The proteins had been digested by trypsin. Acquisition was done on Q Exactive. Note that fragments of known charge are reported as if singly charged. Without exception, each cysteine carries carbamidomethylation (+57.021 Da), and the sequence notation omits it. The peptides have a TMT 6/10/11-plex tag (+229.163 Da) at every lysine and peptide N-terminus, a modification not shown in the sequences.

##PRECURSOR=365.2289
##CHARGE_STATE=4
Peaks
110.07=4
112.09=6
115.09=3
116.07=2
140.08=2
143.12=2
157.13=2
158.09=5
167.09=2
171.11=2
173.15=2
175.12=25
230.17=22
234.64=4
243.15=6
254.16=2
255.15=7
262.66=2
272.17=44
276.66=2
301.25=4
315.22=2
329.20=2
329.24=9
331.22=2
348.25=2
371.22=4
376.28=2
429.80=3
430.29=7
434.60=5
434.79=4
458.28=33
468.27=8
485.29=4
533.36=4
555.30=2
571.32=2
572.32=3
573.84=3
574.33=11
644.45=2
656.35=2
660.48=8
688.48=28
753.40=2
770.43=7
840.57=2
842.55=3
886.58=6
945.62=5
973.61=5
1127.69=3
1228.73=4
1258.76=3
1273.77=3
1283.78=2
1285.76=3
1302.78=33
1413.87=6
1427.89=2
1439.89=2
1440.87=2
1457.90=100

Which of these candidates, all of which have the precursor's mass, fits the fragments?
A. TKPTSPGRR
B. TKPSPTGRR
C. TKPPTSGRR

A, that is, TKPTSPGRR. b and y ions that find a matching peak: 11 for A, 6 for B and 6 for C.

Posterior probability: 99%
Fragment ions: parent 1457.90 | b2 688.48 | y1 175.12 | tag ion 230.17 | y4-NH3 468.27 | a2 660.48 | y7 770.43 | imm(R-NH3) 112.09 | y4++ 243.15 | b4 886.58 | a5 945.62 | y1-NH3 158.09 | b5 973.61 | b4-H2O++ 434.79 | y4 485.29 | y4-NH3++ 234.64 | y3-NH3 371.22 | y5 572.32 | b7 1127.69 | y7-NH3 753.40 | b8 1283.78 | b1 331.22 | y5-NH3 555.30 | y6-NH3 656.35